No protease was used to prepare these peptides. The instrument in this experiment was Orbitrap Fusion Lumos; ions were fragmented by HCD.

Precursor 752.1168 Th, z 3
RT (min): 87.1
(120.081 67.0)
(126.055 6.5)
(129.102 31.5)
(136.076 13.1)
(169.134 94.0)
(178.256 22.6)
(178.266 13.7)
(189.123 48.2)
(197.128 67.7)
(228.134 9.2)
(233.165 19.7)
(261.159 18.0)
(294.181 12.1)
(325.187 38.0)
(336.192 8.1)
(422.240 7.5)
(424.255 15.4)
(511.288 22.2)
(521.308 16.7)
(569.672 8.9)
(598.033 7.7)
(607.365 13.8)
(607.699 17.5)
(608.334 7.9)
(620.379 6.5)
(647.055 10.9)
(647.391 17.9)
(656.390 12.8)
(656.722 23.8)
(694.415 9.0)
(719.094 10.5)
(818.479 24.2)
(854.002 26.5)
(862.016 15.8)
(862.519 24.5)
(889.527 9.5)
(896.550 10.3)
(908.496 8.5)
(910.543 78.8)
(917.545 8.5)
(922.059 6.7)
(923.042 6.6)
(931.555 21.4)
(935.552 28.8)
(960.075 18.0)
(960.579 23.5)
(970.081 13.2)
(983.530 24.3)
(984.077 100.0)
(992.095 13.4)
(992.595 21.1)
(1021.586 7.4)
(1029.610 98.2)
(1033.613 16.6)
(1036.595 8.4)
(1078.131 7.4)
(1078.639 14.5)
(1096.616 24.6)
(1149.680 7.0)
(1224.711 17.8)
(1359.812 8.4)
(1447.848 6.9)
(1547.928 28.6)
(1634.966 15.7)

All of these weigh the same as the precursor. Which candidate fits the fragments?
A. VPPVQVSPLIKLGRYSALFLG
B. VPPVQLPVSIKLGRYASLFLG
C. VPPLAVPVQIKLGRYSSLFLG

VPPVQVSPLIKLGRYSALFLG, candidate A. b and y ions matched: 17 for A, 14 for B and 8 for C.

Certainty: very high, 99%
Fragment assignments: 120.08 is F immonium, 136.08 is Y immonium, 169.13 is a(2), 189.12 is y(2), 197.13 is b(2), 228.13 is VQ internal, 233.17 is LF-CO internal, 261.16 is LF internal, 294.18 is b(3), 325.19 is PVQ internal, 336.19 is y(3), 422.24 is PPVQ internal, 424.26 is PVQV internal, 511.29 is PVQVS internal, 521.31 is b(5), 620.38 is b(6), 719.09 is y(20)³⁺, 908.50 is y(8)-H2O, 917.55 is b(9), 923.04 is y(17)-NH3²⁺, 931.56 is y(17)²⁺, 960.08 is b(18)²⁺, 960.58 is b(18)²⁺+i, 983.53 is y(9), 1029.61 is y(19)²⁺, 1033.61 is b(19)²⁺, 1078.13 is y(20)²⁺, 1078.64 is y(20)²⁺+i, 1096.62 is y(10), 1224.71 is y(11), 1547.93 is y(14), 1634.97 is y(15)